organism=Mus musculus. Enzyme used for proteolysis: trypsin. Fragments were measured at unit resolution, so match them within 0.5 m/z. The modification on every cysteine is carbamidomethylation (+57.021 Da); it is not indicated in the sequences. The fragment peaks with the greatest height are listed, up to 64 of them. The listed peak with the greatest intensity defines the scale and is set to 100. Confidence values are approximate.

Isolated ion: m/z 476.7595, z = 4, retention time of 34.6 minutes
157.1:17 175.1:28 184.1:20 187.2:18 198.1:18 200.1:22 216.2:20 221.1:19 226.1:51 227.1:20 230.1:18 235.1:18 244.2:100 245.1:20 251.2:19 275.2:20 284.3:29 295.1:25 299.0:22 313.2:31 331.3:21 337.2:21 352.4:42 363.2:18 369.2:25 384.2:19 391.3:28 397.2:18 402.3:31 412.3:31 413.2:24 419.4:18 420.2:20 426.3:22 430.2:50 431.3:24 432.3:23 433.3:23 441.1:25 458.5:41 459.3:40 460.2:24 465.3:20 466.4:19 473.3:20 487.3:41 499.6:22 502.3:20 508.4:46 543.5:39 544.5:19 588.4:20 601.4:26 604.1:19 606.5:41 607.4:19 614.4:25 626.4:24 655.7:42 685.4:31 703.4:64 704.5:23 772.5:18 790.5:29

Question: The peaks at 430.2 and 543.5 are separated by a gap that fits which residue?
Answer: Difference 113.3, in line with leucine or isoleucine (L/I) (residue mass 113.1).

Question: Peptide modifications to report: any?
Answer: No, none.

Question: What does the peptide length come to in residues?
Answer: Its length is 18 residues.

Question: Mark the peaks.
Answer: 200.1 = b(2), 226.1 = y(2)-H2O, 244.2 = y(2), 352.4 = y(6)^2+, 391.3 = y(3), 412.3 = b(4)-H2O, 430.2 = b(4), 502.3 = y(4)-NH3, 508.4 = b(10)^2+, 543.5 = b(5), 544.5 = b(5) isotope, 588.4 = y(5)-H2O, 601.4 = b(12)^2+ or y(11)-H2O^2+, 606.5 = y(5), 607.4 = y(5) isotope, 614.4 = b(6), 685.4 = b(7), 703.4 = y(6), 704.5 = y(6) isotope, 772.5 = b(8) or y(7)-H2O, 790.5 = y(7)

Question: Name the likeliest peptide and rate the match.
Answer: KATEIAASKDVSPSQFPK
Assignment confidence: 0.99

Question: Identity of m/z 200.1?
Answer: The ion b(2) gives the peak at m/z 200.1; it corresponds to the first 2 residues (KA), charge 1+.